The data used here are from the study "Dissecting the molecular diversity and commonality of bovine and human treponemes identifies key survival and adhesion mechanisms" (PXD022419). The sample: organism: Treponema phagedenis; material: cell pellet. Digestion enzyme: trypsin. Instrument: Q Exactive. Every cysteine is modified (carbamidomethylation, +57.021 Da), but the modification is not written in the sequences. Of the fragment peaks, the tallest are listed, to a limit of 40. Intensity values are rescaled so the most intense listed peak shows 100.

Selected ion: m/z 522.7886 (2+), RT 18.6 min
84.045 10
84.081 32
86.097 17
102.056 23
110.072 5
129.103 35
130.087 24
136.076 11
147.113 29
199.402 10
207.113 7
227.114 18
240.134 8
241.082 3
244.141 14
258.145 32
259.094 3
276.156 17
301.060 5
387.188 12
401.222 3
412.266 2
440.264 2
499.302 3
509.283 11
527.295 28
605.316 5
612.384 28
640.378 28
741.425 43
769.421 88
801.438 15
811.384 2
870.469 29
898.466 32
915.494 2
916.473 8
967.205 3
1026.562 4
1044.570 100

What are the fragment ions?
1044.57 → prec+
769.42 → b7+
741.43 → a7+
129.10 → y1-H2O+
84.08 → imm K-NH3
898.47 → b8+
258.15 → y2-H2O+
147.11 → y1+
870.47 → a8+
640.38 → b6+
527.30 → b5+
612.38 → a6+
130.09 → y1-NH3+
102.06 → imm E
227.11 → b2-NH3+
86.10 → imm L/I
276.16 → y2+
801.44 → y7+
244.14 → b2+
387.19 → y3-H2O+
509.28 → b5-H2O+
84.05 → imm E-H2O
605.32 → y5+
499.30 → a5+
401.22 → y7++
241.08 → int EE-H2O
259.09 → int EE
412.27 → a4+
440.26 → b4+

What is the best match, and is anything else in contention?
SRPVSIEEK, almost certain

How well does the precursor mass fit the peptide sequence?
Compared with the calculated m/z (522.7878), the error amounts to +1.5 ppm.

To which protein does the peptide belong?
Transcription elongation factor GreA (greA, A0A0B7GV08, Treponema phagedenis), residues 444 to 452.

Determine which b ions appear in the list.
b2, b4, b5, b6, b7 and b8.

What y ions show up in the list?
y1, y2, y5 and y7.